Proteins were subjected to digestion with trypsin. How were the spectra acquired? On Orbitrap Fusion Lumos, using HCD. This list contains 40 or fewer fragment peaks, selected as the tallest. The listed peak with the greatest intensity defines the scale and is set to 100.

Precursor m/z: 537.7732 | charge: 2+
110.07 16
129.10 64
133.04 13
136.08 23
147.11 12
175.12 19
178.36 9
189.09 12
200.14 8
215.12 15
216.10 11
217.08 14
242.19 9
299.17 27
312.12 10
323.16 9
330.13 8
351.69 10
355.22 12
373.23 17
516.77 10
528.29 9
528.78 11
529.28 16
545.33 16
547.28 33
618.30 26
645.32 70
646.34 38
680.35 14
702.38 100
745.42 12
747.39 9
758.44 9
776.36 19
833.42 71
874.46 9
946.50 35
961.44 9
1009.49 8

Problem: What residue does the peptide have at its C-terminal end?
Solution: It is arginine (R).

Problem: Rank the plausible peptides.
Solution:
* EAEVVSVGER [secure, 99%]

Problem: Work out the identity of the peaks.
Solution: y5 547.28, y1 175.12, y7 745.42, b3-H2O 312.12, y8 874.46, b3 330.13
Probable second peptide in the scan: KLMPTSLER, charge 2, m/z 537.80; its peaks: b2 242.19, b3 373.23, y6 702.38, y7 833.42, y8 946.50